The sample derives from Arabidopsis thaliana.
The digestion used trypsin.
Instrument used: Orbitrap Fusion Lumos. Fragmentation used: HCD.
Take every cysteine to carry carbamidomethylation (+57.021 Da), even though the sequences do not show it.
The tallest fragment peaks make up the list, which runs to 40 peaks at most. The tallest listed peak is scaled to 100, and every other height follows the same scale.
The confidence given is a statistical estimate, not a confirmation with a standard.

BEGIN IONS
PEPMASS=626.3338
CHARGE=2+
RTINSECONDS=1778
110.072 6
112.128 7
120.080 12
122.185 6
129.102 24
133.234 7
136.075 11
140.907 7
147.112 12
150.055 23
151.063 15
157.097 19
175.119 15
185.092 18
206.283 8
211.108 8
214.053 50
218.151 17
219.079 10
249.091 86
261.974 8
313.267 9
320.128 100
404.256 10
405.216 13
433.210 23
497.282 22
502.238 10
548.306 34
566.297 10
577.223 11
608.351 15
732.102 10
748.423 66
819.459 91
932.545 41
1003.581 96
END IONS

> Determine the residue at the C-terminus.
The residue is lysine (K).

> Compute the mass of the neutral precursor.
Multiplying (m/z − 1.00728) by 2 gives a neutral mass of 1250.653 Da.

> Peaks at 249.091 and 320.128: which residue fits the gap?
It works out to 71.037, which fits alanine (A) (residue mass 71.037).

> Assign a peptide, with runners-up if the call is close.
1. TM[+15.9949]ALASIGSSVAK (almost certain)

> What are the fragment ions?
y1 (147.112), y2 (218.151), y4 (404.256), y6 (548.306), y8 (748.423), y9 (819.459), y10 (932.545), y11 (1003.581), b2 (249.091), b3 (320.128), b4 (433.210), y1-H2O (129.102), b2-CH4SO (185.092), a4 (405.216), int. M[+15.9949]A (219.079)

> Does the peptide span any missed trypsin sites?
No missed cleavages.

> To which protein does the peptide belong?
Elongation factor Tu, chloroplastic (TUFA, P17745), residues 100 to 112 (not unique: other genes encoding it, 1).

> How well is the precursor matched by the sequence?
The theoretical m/z is 626.3343, which gives an error of -0.8 ppm.

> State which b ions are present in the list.
b2, b3 and b4.